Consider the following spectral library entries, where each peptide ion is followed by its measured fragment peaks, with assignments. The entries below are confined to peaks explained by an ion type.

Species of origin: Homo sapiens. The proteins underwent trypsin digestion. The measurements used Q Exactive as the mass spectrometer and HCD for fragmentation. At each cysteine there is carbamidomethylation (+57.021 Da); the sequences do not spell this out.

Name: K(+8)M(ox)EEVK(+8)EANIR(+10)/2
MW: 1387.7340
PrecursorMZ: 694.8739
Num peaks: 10
185.127 8 y1
220.153 10 b2-CH4SO
483.291 12 y4
662.872 100 parent-CH4SO++
685.869 11 parent-H2O++
748.438 44 y6
847.500 34 y7
976.557 15 y8
1105.601 49 y9
1188.624 30 y10-CH4SO
Estimated confidence: firm, 99%

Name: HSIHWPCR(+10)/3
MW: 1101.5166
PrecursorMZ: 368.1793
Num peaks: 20
110.071 74 imm H
159.091 100 imm W
185.127 25 y1
197.103 2 a2
207.087 4 b2-H2O
221.608 3 y3++
225.098 22 b2
230.096 2 int(PC-CO)
258.090 5 int(PC)
306.134 2 y4-NH3++
310.186 2 a3
320.171 9 b3-H2O
338.181 16 b3
345.156 6 y2
383.177 2 y5++
442.209 48 y3
447.246 7 a4
457.229 2 b4-H2O
475.239 7 b4
628.289 9 y4
Estimated confidence: firm, 99%

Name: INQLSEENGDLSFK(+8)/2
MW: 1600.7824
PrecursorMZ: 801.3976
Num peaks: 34
101.071 76 imm Q
102.056 8 imm E
120.081 17 imm F
137.117 21 y1-H2O
155.127 30 y1
183.113 19 int(LS-H2O)
199.072 6 int(SE-H2O)
200.140 8 a2
201.124 6 int(LS)
211.107 18 b2-NH3
214.155 25 int(QL-CO)
217.082 10 int(SE)
228.134 65 b2
242.150 15 int(QL)
243.109 64 int(NQ)
302.195 25 y2
338.184 6 b3-H2O
339.166 28 b3-NH3
356.193 100 b3
389.227 46 y3
469.275 8 b4
502.310 40 y4
674.359 23 y6
678.826 12 y12-H2O++
788.403 28 y7
899.437 6 y8-H2O
917.444 28 y8
1028.483 6 y9-H2O
1046.494 19 y9
1115.506 9 y10-H2O
1116.500 9 y10-NH3
1133.519 95 y10
1246.602 33 y11
1357.632 7 y12-NH3
Estimated confidence: firm, 99%

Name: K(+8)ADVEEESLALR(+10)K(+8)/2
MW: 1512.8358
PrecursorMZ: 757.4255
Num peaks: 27
102.055 10 imm E
137.116 100 y1-H2O
185.127 10 int(LA)
190.144 5 b2-H2O
201.125 3 int(SL)
208.153 13 b2
217.081 4 int(ES)
259.093 9 int(EE)
321.234 4 y2
323.179 29 b3
394.254 13 a4
404.232 4 b4-H2O
422.248 11 b4
434.322 5 y3
505.354 16 y4
618.437 4 y5
680.357 10 b12++
689.366 35 y12++
705.473 29 y6
748.406 14 parent-H2O++
834.516 20 y7
963.559 27 y8
1074.580 4 y9-H2O
1092.597 48 y9
1191.665 23 y10
1306.693 28 y11
1377.730 23 y12
Estimated confidence: firm, 99%